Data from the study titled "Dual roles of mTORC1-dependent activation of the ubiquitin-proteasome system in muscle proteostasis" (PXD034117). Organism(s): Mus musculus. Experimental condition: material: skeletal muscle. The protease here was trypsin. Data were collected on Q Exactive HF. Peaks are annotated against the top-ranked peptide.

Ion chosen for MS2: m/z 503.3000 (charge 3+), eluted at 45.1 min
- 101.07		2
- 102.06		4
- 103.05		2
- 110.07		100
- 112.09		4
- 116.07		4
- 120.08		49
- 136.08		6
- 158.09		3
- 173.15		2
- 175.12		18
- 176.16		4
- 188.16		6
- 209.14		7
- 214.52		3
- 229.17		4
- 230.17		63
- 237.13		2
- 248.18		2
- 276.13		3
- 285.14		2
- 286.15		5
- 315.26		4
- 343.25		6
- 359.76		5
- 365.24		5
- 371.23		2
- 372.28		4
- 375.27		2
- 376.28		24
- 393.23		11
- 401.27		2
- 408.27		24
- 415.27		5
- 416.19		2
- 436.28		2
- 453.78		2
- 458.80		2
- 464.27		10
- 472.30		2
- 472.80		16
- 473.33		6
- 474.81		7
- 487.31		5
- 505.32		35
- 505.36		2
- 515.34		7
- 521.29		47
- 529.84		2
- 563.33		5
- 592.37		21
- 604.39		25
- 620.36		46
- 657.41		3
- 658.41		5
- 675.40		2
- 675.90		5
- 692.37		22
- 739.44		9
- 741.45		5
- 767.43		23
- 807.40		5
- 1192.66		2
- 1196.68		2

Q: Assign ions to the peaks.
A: 376.28 (y(1) +K(tmt)), 505.32 (y(2) +E), 604.39 (y(3) +V), 741.45 (y(4) +H), 371.23 (y(4)++), 393.23 (b(1) +(tmt)-Y), 464.27 (b(2) +A), 521.29 (b(3) +G), 620.36 (b(4) +V), 767.43 (b(5) +F), 487.31 (y(2)-H2O), 365.24 (a(1)), 436.28 (a(2)), 592.37 (a(4)), 739.44 (a(5)), 209.14 (internal-HV-CO), 237.13 (internal-HV), 285.14 (internal-FH), 102.06 (imm. E), 110.07 (imm. H), 120.08 (imm. F), 136.08 (imm. Y), 230.17 (tag ion)

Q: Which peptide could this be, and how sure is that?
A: (tmt)-YAGVFHVEK(tmt), fairly confident